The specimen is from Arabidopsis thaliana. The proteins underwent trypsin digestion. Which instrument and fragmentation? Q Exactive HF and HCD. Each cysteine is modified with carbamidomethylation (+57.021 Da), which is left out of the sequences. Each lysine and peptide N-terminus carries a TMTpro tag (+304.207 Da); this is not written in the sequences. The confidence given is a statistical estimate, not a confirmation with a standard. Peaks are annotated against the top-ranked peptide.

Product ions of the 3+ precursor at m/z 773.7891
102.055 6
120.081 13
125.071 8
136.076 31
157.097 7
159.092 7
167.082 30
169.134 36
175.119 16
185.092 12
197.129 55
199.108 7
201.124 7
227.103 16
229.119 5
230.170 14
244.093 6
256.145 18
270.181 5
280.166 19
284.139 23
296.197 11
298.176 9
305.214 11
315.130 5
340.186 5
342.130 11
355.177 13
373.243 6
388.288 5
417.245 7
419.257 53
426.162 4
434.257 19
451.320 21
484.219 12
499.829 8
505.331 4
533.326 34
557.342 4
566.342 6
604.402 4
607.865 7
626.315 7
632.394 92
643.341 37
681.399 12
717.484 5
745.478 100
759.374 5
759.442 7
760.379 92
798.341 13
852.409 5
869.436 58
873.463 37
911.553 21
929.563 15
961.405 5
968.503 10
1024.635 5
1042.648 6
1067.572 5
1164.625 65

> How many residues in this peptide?
Number of residues: 18.

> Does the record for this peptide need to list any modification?
Modifications to report: none.

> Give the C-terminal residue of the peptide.
Arginine, i.e. R.

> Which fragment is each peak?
{"175.119": "y1", "417.245": "y3", "643.341": "y5", "869.436": "y7", "968.503": "y8", "1067.572": "y9", "1164.625": "y10", "434.257": "b1", "533.326": "b2", "632.394": "b3", "745.478": "b4", "929.563": "b6", "1042.648": "b7", "626.315": "y5-17", "852.409": "y7-17", "911.553": "b6-18", "1024.635": "b7-18", "505.331": "a2", "604.402": "a3", "717.484": "a4", "157.097": "int PS-28", "167.082": "int PS-18", "169.134": "int PV-28", "185.092": "int PS", "197.129": "int PV", "199.108": "int PE-28", "201.124": "int SL", "227.103": "int PE", "280.166": "int LPS-18", "296.197": "int PVV", "298.176": "int LPS", "340.186": "int PEL", "102.055": "imm E", "305.214": "cleaved tag"}

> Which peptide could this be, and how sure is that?
EVVLPSLIPVVPEPELER
Probability correct: 99%
Other candidates: none found

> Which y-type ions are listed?
y1, y3, y5, y7, y8, y9 and y10.

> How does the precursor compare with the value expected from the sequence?
The theoretical value, m/z 773.7880, yields a relative error of +1.4 ppm.

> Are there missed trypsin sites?
None were missed.